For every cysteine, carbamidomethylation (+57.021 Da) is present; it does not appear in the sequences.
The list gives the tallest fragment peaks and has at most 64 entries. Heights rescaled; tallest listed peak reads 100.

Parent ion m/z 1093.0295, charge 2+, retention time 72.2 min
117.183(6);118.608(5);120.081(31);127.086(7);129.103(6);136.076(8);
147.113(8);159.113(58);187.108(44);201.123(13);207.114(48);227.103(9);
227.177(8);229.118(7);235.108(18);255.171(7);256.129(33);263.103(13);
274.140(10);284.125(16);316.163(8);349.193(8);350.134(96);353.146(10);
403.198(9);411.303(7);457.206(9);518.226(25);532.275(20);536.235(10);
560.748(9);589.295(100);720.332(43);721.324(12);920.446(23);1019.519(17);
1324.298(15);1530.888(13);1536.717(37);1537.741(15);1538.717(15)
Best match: SVSFDIPEGSFVSLMGPSGSGK, 90%
PTMs: none
Molecular formula: C96H149N23O33S
Theoretical neutral mass: 2184.0409 Da
Order not shown by the fragments: S1-V2, F4-D5, I6-F11, S13-L14, P17-G21
Ions assigned:
Imm-F 120.081
y1-H2O 129.103
y1 147.113
a2 159.113
b2 187.108
int SL 201.123
int SF-CO 207.114
int PE 227.103
int DI 229.118
int SF 235.108
b3-H2O 256.129
int FD 263.103
b3 274.140
int PEG 284.125
int SFD 350.134
b4-H2O 403.198
b5-H2O 518.226
y6 532.275
b5 536.235
y7 589.295
y8 720.332
y10 920.446
y11 1019.519

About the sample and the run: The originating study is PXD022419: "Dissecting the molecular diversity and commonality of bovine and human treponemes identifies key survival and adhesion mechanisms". The proteins were cleaved with trypsin. Source instrument: Q Exactive.